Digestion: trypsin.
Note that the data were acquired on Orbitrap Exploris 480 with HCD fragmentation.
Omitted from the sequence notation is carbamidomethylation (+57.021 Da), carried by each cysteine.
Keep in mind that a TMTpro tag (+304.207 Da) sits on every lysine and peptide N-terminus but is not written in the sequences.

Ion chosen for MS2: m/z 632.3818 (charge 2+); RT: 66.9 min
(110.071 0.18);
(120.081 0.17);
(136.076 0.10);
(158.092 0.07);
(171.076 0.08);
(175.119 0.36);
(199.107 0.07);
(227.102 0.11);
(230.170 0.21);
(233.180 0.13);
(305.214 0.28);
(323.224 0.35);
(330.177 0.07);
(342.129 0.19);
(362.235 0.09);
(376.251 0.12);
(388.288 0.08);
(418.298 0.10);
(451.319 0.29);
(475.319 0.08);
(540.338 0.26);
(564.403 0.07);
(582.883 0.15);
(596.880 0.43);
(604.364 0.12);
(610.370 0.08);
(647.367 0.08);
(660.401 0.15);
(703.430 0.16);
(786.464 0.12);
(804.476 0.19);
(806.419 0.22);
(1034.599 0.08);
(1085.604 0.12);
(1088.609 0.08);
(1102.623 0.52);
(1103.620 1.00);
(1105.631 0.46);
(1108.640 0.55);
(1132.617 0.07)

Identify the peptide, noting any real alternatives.
GLEVTITAR 99%

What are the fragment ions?
158.092 = y1-NH3, 175.119 = y1, 305.214 = cleaved tag, 330.177 = y3-NH3, 362.235 = b1, 475.319 = b2, 604.364 = b3, 660.401 = y6, 703.430 = b4, 786.464 = b5-H2O, 804.476 = b5

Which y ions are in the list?
y1 and y6.